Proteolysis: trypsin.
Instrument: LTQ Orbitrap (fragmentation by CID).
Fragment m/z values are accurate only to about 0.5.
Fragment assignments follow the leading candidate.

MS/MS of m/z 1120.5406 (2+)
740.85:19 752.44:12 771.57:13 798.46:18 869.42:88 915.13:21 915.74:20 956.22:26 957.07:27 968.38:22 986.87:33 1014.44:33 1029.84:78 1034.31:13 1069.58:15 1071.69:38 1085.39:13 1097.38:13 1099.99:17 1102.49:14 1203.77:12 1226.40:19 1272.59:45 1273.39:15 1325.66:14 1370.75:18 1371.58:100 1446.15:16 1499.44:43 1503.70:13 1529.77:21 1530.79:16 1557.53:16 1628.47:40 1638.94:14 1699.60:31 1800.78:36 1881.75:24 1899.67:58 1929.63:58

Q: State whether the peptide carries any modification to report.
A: No modifications to list.

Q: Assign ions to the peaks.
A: 752.44 is b7, 869.42 is y7, 915.13 is b8, 968.38 is y8, 1014.44 is b9, 1097.38 is y9, 1226.40 is y10, 1272.59 is b11, 1273.39 is b11 iso1, 1325.66 is y11, 1371.58 is b12, 1499.44 is b13, 1557.53 is y13-H2O, 1628.47 is b14, 1699.60 is b15, 1800.78 is b16, 1881.75 is y16-H2O, 1899.67 is y16, 1929.63 is b17

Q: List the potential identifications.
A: LQVPQVSYVEEVQEATEEY
Match probability: 99%
Alternatives: nothing close

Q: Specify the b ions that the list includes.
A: b7, b8, b9, b11, b12, b13, b14, b15, b16 and b17.

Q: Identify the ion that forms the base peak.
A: m/z 1371.58 = b12; the first 12 residues (LQVPQVSYVEEV), charge 1+.

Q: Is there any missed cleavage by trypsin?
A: None present.

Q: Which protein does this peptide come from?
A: Electron transfer flavoprotein small subunit (acrB_2, A0A136WBL4, Anaerotignum neopropionicum), residues 135 to 153.